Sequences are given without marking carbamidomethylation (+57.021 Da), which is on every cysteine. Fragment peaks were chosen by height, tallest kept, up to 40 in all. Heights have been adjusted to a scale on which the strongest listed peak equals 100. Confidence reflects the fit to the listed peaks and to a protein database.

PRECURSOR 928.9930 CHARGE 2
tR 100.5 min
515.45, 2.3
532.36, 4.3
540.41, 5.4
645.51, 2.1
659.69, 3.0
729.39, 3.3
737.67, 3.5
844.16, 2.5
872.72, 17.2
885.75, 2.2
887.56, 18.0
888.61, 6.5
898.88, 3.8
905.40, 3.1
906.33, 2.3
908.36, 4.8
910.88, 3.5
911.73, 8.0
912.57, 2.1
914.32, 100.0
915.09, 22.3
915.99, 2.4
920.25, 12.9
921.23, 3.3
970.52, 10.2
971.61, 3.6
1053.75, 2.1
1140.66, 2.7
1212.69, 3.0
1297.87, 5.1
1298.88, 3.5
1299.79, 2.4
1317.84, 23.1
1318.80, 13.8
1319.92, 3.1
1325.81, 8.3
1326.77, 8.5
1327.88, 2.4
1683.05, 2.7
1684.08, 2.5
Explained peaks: 515.45 [y4-NH3+] | 532.36 [y4+] | 540.41 [b6+] | 645.51 [y5+] | 737.67 [y13++] | 844.16 [y16++] | 872.72 [y17++] | 887.56 [y8+] | 888.61 [y8+ 13C] | 920.25 [p-H2O++] | 970.52 [b10+] | 971.61 [b10+ 13C] | 1212.69 [b13+] | 1317.84 [y12+] | 1318.80 [y12+ 13C] | 1325.81 [b14+] | 1326.77 [b14+ 13C] | 1683.05 [b17+] | 1684.08 [b17+ 13C]
ID: (+26)-SGGGVRPGFEGGQLPLFR, probability 0.35 / none of these, probability 0.65
Precursor neutral mass: 1855.971 Da

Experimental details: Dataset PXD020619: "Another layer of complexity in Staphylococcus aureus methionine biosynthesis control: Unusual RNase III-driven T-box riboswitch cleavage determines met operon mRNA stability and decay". The sample material stems from Staphylococcus aureus subsp. aureus str. Newman. Enzyme: trypsin. The technique used to fragment the peptides was CID. Expect fragment mass errors of up to 0.5 m/z.